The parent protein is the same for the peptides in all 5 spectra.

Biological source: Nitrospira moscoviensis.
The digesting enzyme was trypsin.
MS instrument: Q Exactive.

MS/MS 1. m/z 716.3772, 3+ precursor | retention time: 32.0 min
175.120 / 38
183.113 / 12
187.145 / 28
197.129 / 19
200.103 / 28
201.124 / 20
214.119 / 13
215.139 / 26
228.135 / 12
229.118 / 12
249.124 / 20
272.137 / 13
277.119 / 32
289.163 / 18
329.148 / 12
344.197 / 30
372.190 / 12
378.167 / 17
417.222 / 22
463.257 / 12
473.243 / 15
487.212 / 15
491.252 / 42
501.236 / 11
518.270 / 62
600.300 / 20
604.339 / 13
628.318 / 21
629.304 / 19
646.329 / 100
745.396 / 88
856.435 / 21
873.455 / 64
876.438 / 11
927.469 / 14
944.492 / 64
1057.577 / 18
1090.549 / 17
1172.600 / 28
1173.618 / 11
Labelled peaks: 175.120 = y1, 289.163 = y2, 417.222 = y3, 518.270 = y4, 646.329 = y5, 745.396 = y6, 873.455 = y7, 944.492 = y8, 1057.577 = y9, 1172.600 = y10, 215.139 = b2, 491.252 = b4, 604.339 = b5, 1090.549 = b10, 272.137 = y2-NH3, 628.318 = y5-H2O, 629.304 = y5-NH3, 856.435 = y7-NH3, 927.469 = y8-NH3, 197.129 = b2-H2O, 344.197 = b3-H2O, 473.243 = b4-H2O, 187.145 = a2, 463.257 = a4, 200.103 = internal AQ, 201.124 = internal DI-CO, 214.119 = internal NV, 228.135 = internal QV, 229.118 = internal DI, 249.124 = internal TF, 277.119 = internal FE, 329.148 = internal NVD, 372.190 = internal GTNV, 378.167 = internal TFE
First choice: LTFEIGTNVDIAQVQTQNR
Match confidence: almost certain

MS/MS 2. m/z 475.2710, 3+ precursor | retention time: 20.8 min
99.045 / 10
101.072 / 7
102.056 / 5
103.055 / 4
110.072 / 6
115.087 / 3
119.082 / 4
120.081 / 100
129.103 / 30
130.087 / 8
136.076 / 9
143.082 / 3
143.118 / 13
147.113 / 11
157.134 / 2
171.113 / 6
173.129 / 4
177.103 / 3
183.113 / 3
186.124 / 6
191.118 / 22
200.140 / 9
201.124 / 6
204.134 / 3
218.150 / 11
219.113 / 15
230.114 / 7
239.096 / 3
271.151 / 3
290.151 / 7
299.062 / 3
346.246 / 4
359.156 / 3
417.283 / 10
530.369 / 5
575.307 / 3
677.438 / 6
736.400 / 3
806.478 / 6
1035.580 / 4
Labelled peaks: 147.113 = y1, 218.150 = y2, 346.246 = y3, 417.283 = y4, 530.369 = y5, 677.438 = y6, 806.478 = y7, 1035.580 = y9, 219.113 = b2, 290.151 = b3, 129.103 = y1-H2O, 130.087 = y1-NH3, 200.140 = y2-H2O, 201.124 = y2-NH3, 191.118 = a2, 115.087 = internal AA-CO, 143.082 = internal AA, 143.118 = internal AV-CO, 171.113 = internal AV, 230.114 = internal TQ, 359.156 = internal TQE, 101.072 = imm Q, 102.056 = imm E, 120.081 = imm F
First choice: FAAVTQEFIAKAK
Match confidence: almost certain

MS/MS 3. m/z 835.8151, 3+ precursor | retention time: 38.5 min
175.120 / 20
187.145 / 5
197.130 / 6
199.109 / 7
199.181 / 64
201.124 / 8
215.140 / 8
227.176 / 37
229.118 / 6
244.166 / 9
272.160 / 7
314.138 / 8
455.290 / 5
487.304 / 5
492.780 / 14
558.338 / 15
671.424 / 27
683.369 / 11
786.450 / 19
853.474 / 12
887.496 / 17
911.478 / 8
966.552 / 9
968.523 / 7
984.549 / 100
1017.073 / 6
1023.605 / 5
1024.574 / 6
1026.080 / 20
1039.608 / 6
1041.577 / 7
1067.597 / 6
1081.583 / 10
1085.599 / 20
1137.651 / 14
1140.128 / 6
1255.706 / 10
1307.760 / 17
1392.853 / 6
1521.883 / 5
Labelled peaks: 175.120 = y1, 487.304 = y4, 558.338 = y5, 671.424 = y6, 786.450 = y7, 887.496 = y8, 984.549 = y9, 492.780 = y9^2, 1085.599 = y10, 1255.706 = y12, 1026.080 = y19^2, 1140.128 = y21^2, 227.176 = b2, 455.290 = b4, 1137.651 = b10, 1307.760 = b12, 1521.883 = b14, 1067.597 = y10-H2O, 1017.073 = y19-H2O^2, 199.181 = a2, 187.145 = internal LT-CO, 197.130 = internal PV, 199.109 = internal TP, 201.124 = internal LD-CO, 215.140 = internal LT, 229.118 = internal LD, 272.160 = internal GLT, 314.138 = internal PTD, 683.369 = internal PVRMAQ
First choice: LILDPVRMAQLGLTPTDIANVVR
Match confidence: almost certain

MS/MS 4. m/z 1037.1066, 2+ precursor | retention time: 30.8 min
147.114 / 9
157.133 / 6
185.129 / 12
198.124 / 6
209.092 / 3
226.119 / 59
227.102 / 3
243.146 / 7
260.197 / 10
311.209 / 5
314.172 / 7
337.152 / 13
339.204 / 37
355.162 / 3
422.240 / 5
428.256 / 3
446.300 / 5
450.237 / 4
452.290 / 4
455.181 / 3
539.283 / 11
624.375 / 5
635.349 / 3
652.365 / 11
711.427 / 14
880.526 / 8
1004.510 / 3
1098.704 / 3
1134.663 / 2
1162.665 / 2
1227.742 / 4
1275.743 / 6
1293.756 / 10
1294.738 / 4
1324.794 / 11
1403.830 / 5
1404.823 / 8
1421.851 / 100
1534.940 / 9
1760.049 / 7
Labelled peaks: 147.114 = y1, 260.197 = y2, 446.300 = y4, 1098.704 = y10, 1227.742 = y11, 1324.794 = y12, 1421.851 = y13, 711.427 = y13^2, 1534.940 = y14, 1760.049 = y16, 880.526 = y16^2, 185.129 = b2, 314.172 = b3, 539.283 = b5, 652.365 = b6, 1403.830 = y13-H2O, 1404.823 = y13-NH3, 635.349 = b6-NH3, 157.133 = a2, 624.375 = a6, 198.124 = internal PQ-CO, 209.092 = internal EP-H2O, 226.119 = internal PQ, 227.102 = internal EP, 337.152 = internal EPQ-H2O, 339.204 = internal PQL, 355.162 = internal EPQ
First choice: LAEPQLPPEVVRQGISVLK
Match confidence: almost certain

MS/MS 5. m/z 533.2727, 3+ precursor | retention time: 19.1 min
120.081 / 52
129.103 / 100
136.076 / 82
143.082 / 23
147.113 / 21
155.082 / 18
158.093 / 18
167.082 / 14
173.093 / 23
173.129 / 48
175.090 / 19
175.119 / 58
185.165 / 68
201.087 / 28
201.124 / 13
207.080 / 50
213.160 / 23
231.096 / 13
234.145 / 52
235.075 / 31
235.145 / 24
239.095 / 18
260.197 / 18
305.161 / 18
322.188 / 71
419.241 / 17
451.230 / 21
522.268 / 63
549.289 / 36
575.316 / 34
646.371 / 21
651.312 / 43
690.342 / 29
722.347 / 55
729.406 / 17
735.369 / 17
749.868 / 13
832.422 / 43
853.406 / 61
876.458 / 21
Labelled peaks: 175.119 = y1, 322.188 = y2, 451.230 = y3, 522.268 = y4, 651.312 = y5, 722.347 = y6, 749.868 = y12^2, 419.241 = b3, 646.371 = b5, 876.458 = b7, 158.093 = y1-NH3, 305.161 = y2-NH3, 729.406 = b6-H2O, 235.145 = a2, 173.093 = internal EA-CO, 201.087 = internal EA, 231.096 = internal TE, 120.081 = imm F, 136.076 = imm Y
First choice: VYRVQTEAEAEFR
Match confidence: almost certain

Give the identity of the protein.
Multidrug efflux system protein (NITMOv2_0025, A0A0K2G6J6).

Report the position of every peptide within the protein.
LTFEIGTNVDIAQVQTQNR (93-111), LAEPQLPPEVVRQGISVLK (114-132), LILDPVRMAQLGLTPTDIANVVR (188-210), FAAVTQEFIAKAK (692-704), VYRVQTEAEAEFR (764-776).

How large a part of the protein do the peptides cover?
Coverage: 87 of 1084 residues, 8%.